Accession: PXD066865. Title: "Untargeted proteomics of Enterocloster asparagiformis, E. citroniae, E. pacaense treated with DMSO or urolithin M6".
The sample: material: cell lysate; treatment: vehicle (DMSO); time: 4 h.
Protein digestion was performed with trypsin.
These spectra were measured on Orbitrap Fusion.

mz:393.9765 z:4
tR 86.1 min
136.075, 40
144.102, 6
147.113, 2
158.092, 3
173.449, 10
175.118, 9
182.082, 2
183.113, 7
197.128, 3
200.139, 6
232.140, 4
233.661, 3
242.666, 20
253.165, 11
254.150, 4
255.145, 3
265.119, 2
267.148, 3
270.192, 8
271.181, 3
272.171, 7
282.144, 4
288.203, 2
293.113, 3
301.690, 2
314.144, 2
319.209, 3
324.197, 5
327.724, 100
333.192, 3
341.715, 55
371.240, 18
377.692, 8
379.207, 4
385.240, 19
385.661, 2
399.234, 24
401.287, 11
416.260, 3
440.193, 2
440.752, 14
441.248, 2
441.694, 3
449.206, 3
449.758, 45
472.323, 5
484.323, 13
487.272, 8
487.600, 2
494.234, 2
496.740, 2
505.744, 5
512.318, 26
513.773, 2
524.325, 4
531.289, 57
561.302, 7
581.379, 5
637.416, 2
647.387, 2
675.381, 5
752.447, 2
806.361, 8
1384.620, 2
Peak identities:
y1 +R: 175.118
y2 +P: 272.171
y4^2 +RL: 271.181
y5^2 +I: 327.724
y6^2 +D: 385.240
y7^2 +E: 449.758
y8^2 +Y: 531.289
y11^3 +REI: 487.272
b2 +IR: 270.192
b3 +E: 399.234
b4 +I: 512.318
b5 +Y: 675.381
y1-NH3: 158.092
y2-NH3: 255.145
y4-NH3: 524.325
y5-NH3: 637.416
y5-NH3^2: 319.209
y6-NH3: 752.447
y7-H2O^2: 440.752
y7-NH3^2: 441.248
b2-NH3: 253.165
a3: 371.240
a4: 484.323
a5: 647.387
internal YE-CO: 265.119
internal YE: 293.113
imm. Y: 136.075
Proposed peptide: IREIYEDIRLPR (99%)
Molecular formula: C70H117N21O20
Precursor mass error: -0.9 ppm
Matched intensity: 66%
Cleavages seen: 10 of 11
Stretches of unproven order: R9-L10